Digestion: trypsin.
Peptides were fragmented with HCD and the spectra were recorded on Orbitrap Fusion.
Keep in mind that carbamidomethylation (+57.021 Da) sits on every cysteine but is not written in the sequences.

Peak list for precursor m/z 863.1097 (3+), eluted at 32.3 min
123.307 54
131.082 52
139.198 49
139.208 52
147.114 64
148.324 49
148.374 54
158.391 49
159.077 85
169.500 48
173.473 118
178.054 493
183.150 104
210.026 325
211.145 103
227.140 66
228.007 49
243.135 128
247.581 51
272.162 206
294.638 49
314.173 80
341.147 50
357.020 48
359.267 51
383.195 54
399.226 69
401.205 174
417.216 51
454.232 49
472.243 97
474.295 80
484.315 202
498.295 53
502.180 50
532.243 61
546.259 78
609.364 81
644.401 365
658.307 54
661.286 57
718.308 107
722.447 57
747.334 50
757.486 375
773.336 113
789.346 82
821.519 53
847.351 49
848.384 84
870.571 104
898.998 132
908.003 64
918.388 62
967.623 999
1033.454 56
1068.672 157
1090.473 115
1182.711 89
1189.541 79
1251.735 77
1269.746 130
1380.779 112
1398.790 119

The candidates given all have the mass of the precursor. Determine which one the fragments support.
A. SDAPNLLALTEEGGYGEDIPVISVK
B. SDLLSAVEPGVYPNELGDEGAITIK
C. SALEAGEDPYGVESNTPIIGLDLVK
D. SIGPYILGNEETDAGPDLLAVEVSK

SALEAGEDPYGVESNTPIIGLDLVK, candidate C. The b and y ion matches total 1 for A, 1 for B, 22 for C and 1 for D.

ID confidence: 99%
Matched peaks: 147.114 y1 | 359.267 y3 | 474.295 y4 | 644.401 y6 | 757.486 y7 | 870.571 y8 | 967.623 y9 | 484.315 y9(2+) | 1068.672 y10 | 1182.711 y11 | 1269.746 y12 | 1398.790 y13 | 908.003 y17(2+) | 159.077 b2 | 272.162 b3 | 401.205 b4 | 472.243 b5 | 658.307 b7 | 773.336 b8 | 1033.454 b10 | 1090.473 b11 | 1189.541 b12 | 1251.735 y12-H2O | 1380.779 y13-H2O | 898.998 y17-H2O(2+) | 383.195 b4-H2O | 454.232 b5-H2O | 131.082 a2 | 183.150 internal PI-CO | 211.145 internal PI | 243.135 internal LE | 314.173 internal ALE | 399.226 internal IGLD | 417.216 internal PYGV | 546.259 internal PYGVE | 609.364 internal PIIGLD